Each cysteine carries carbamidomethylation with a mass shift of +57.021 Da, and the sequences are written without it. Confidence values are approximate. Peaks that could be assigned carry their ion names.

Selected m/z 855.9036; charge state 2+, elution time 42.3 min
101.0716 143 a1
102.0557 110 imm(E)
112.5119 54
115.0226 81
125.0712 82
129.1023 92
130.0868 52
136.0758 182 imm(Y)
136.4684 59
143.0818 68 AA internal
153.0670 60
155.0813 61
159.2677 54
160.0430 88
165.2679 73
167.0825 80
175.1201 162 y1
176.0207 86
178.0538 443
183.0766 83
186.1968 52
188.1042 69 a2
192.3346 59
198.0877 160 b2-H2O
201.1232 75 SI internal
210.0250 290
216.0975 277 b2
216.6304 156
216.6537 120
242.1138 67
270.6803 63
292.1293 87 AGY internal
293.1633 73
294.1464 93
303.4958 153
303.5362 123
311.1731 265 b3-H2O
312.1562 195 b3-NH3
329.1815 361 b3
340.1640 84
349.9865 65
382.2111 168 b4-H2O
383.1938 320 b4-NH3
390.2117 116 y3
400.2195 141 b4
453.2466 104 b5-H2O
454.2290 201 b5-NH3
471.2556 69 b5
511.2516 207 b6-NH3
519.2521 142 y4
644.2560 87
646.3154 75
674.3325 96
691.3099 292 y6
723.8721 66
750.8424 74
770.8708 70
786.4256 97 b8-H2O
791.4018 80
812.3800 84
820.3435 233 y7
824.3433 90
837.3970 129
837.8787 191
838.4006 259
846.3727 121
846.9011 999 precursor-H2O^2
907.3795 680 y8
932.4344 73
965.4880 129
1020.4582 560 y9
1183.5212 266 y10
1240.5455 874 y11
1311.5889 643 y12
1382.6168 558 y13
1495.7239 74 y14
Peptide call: QSIAAGYLSEGDEQSR
Reliability: 0.99
PTMs: none
Formula: C70H111N21O29
Share of listed intensity explained: 67%
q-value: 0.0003
Protein match: Protein HflC (KB449_28490, A0ABT6TSJ6)
Position in protein: 193-208
Measured neutral mass: 1709.793 Da
Residues whose order the peaks leave open: Q1-S2, G11-D12, Q14-S15

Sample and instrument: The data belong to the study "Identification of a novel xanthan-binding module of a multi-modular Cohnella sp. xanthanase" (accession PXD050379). Sampled organism(s): Cohnella sp. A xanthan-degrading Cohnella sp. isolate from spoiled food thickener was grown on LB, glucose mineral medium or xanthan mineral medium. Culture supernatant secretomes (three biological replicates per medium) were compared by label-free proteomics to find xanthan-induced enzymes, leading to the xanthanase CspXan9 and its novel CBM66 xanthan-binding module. Conditions of this sample: strain: 56 VKM B-36720; genome: JAZDQE000000000; material: culture supernatant (secretome); extract: in-gel tryptic digest. enzyme=trypsin. Fragmentation: HCD; instrument: Q Exactive HF.